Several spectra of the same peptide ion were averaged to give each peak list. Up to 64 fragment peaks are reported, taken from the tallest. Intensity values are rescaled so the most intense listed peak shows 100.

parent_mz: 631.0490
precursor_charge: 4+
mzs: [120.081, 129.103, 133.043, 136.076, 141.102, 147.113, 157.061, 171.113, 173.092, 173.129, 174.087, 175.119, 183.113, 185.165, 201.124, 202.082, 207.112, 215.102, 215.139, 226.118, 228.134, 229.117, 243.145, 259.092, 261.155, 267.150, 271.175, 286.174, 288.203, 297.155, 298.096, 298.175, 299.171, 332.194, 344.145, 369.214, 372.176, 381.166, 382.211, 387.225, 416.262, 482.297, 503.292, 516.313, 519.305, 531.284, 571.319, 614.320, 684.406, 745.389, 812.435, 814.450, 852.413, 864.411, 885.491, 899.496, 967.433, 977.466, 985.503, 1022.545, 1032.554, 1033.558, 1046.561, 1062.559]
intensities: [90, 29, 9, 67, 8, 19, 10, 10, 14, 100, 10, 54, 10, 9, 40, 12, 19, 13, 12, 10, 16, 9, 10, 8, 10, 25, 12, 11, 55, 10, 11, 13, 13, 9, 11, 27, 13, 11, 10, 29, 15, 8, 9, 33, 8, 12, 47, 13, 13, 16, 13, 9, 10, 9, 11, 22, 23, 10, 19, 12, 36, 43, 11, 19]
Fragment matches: 136.08 Imm-Y, 175.12 y1, 207.11 a2, 416.26 y4, 531.28 y5, 985.50 y9
Assignment: AYGWHVIEGVDGHDPEEVDAAVR 0.60; alternatively other 0.40

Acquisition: Sample source (organism): Escherichia coli. Method used for fragmentation: HCD.